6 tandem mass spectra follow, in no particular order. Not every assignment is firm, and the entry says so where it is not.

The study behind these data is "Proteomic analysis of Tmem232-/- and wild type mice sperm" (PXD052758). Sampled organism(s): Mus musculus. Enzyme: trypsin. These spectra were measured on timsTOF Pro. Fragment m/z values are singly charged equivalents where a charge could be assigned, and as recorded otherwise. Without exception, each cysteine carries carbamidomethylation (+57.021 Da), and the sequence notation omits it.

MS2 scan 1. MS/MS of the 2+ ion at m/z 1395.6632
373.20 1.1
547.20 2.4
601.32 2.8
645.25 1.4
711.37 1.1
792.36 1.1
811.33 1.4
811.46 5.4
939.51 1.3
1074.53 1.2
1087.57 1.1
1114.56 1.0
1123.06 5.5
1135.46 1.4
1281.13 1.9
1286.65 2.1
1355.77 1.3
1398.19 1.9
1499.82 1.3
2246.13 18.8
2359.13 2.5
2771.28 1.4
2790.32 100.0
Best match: CAEANPPACYGTVLAEFQPLVEEPK - high, 90%
Mods: only the fixed ones
Calculated mass: 2789.3041 Da
Mass error: +2.8 ppm
Measured neutral mass: 2789.312 Da
Fragment assignments:
y3: 373.20
y5: 601.32
b8: 811.33
y7: 811.46
y8: 939.51
y19++: 1074.53
y20-NH3++: 1114.56
y20++: 1123.06
y11: 1286.65
y21: 2359.13

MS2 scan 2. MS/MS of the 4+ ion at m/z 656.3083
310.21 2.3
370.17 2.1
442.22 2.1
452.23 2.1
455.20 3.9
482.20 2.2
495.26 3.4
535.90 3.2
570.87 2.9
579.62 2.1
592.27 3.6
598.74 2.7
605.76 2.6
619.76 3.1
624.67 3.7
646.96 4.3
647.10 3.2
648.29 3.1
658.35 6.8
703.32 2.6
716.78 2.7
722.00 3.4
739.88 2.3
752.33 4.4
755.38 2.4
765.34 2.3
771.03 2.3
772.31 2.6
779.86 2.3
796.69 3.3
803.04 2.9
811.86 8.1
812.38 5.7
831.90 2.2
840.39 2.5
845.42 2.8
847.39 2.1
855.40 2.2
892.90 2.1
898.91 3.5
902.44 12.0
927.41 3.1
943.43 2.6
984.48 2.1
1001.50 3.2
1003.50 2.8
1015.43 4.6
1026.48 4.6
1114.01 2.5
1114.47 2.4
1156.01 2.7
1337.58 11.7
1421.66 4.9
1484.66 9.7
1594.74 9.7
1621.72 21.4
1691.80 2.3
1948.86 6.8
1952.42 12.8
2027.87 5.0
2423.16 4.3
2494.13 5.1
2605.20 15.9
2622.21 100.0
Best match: not identified
Measured neutral mass: 2621.204 Da

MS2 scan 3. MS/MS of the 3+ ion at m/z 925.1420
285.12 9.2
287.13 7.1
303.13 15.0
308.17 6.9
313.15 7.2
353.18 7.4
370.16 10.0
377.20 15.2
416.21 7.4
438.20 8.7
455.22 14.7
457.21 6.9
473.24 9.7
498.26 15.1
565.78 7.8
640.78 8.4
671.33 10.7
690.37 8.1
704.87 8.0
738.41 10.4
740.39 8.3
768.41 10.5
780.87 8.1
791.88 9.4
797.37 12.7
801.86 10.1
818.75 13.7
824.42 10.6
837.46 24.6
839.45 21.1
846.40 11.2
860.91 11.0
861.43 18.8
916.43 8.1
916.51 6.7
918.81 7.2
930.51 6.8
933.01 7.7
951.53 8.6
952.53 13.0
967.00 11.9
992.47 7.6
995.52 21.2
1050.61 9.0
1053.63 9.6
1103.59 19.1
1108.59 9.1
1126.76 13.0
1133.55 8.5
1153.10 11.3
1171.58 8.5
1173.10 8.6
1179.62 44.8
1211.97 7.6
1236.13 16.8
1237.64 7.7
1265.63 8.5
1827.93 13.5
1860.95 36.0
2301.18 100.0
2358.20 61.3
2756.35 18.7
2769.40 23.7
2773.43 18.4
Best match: STNLGPTLEPEEVVEHLMHGILTEK - high, 90%
Mods: none
Calculated mass: 2772.4004 Da
Mass error: +1.4 ppm
Measured neutral mass: 2772.404 Da
Fragment assignments:
b3-H2O: 285.12
b3: 303.13
y3: 377.20
b4: 416.21
b5-H2O: 455.22
b5: 473.24
b7: 671.33
y17++: 995.52
b21-H2O++: 1133.55
y21++: 1179.62
y22++: 1236.13
b17-H2O: 1827.93
y16: 1860.95
y20: 2301.18
y21: 2358.20

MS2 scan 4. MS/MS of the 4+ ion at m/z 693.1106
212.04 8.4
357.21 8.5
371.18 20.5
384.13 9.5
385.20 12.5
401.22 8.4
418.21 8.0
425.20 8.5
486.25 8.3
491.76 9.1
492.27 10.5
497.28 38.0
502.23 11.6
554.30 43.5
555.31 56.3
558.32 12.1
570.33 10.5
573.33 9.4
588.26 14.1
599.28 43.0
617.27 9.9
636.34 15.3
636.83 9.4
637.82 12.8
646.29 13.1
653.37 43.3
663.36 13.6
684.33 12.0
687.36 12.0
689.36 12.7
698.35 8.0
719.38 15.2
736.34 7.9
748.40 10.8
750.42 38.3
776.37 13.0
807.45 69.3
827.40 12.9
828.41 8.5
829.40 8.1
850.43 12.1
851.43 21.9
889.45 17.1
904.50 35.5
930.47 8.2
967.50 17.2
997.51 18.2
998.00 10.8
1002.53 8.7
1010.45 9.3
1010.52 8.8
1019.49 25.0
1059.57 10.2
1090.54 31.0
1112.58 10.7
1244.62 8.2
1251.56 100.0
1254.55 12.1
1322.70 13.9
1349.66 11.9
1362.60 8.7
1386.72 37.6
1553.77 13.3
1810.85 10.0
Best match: GYSGLQGLP[Oxidation]GLAGLHGDQGAPGPVGPAGPR - very low, 35%
Measured neutral mass: 2768.413 Da
Fragment assignments:
y5: 497.28
y6: 554.30
y7-NH3: 636.34
b7-NH3: 646.29
y7: 653.37
b15++: 719.38
y8: 750.42
y9: 807.45
b9: 889.45
y10: 904.50
y22++: 997.51
b11: 1059.57
b12-H2O: 1112.58

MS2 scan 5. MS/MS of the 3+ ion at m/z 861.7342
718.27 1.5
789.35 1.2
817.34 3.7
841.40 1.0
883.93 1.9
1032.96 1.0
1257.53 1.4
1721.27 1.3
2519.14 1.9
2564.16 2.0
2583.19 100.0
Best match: M[Oxidation]S[Dehydrated]EGIDSVPEDVSGTKDDQISTFK - very low, 10%; else M[Oxidation]SEGIDS[Dehydrated]VPEDVSGTKDDQISTFK - very low, 10%; else M[Oxidation]SE[Dehydrated]GIDSVPEDVSGTKDDQISTFK - very low, 10%; else M[Oxidation]SEGID[Dehydrated]SVPEDVSGTKDDQISTFK - very low, 10%
Measured neutral mass: 2582.181 Da
Fragment assignments, taking the likeliest candidate:
b7: 718.27
a8: 789.35
b8: 817.34
y16++: 883.93
b12: 1257.53
parent: 2583.19

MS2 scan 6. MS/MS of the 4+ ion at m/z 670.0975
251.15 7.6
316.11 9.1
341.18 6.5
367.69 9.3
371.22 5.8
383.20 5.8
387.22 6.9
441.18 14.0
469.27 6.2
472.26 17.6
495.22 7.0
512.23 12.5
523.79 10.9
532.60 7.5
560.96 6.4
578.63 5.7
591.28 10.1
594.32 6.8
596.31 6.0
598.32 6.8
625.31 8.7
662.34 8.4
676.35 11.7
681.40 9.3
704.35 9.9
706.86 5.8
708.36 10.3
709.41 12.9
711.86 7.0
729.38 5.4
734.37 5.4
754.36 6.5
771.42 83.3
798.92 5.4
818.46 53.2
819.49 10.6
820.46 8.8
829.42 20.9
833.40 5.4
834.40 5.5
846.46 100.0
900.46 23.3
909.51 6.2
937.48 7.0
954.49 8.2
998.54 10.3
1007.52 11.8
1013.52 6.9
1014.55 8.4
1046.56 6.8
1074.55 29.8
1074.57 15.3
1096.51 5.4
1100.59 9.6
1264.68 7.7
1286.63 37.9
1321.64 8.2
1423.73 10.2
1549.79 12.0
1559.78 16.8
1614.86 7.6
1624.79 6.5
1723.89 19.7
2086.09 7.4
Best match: HLGRPDGIPMPDKYSLEPVADELK - high, 90%
Mods: none
Calculated mass: 2676.3581 Da
Mass error: +1.0 ppm
Measured neutral mass: 2676.361 Da
Fragment assignments:
b2: 251.15
internal-PDK: 341.18
y3-H2O: 371.22
internal-PMPD: 441.18
b9++: 472.26
internal-PVADE: 512.23
internal-PDKYS: 591.28
b6: 676.35
y7: 771.42
a8: 818.46
b8-NH3: 829.42
b8: 846.46
y8: 900.46
a10: 1046.56
b10: 1074.55
y10: 1100.59
b12: 1286.63
b14-H2O: 1559.78